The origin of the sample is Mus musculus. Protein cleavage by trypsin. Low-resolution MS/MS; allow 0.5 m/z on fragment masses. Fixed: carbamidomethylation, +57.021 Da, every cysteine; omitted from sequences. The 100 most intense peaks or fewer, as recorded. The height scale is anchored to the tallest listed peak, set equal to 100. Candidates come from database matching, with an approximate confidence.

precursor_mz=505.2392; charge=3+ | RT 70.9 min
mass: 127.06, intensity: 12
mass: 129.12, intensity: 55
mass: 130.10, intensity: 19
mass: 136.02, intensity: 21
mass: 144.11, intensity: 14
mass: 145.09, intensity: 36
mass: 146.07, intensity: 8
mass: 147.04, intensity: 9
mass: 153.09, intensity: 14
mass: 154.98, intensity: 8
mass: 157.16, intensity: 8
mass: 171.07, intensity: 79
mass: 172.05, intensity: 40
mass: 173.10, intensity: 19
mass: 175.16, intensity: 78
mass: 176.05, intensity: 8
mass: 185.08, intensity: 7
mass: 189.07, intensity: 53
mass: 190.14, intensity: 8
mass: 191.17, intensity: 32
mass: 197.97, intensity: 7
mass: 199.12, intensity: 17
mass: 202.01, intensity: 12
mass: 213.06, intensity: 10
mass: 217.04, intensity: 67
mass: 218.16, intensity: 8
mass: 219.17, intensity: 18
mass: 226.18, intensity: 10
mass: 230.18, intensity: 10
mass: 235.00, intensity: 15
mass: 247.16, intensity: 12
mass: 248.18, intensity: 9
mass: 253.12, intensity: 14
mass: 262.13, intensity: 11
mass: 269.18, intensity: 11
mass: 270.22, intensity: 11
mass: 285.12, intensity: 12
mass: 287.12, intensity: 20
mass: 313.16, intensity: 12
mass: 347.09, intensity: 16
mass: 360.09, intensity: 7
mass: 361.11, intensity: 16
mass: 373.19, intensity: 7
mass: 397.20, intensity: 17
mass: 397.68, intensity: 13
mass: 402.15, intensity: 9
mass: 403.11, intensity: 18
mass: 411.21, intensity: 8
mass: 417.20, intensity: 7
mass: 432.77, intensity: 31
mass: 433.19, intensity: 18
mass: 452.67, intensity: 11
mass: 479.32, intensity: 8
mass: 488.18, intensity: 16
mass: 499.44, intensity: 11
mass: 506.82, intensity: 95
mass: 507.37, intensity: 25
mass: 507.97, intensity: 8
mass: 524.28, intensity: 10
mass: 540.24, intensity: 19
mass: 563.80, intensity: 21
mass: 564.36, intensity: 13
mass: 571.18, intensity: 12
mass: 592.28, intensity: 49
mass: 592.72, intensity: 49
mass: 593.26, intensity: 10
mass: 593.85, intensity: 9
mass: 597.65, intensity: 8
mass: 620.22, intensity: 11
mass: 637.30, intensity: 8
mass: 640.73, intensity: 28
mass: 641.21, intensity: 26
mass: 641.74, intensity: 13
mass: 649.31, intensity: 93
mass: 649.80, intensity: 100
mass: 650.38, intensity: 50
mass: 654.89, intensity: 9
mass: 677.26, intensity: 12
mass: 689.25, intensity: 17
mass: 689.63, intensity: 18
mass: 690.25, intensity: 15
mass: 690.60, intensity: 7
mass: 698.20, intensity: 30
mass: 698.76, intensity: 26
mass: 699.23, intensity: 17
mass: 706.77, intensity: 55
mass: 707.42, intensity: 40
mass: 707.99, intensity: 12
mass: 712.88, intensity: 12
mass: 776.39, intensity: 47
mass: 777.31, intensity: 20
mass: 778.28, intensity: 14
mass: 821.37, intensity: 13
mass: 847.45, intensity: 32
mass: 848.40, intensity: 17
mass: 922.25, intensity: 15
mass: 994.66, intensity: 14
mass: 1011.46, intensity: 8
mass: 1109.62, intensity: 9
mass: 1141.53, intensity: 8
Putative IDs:
1. TDNGDFASFRVER	0.99
Mods: none
Molecular formula: C64H96N20O23
Share of listed intensity explained: 26%
Organism: Mus musculus
Order taken from the database: S8-R10, V11-E12
Ions assigned: 175.16 y_1; 189.07 a_2; 199.12 b_2-H2O; 217.04 b_2; 313.16 b_3-H2O; 360.09 a_4; 361.11 b_7++; 397.20 y_6++; 403.11 y_3; 432.77 y_7++; 499.44 p-H2O+++; 563.80 y_9++; 592.72 y_10++; 649.80 y_11++; 706.77 y_12++; 1011.46 y_8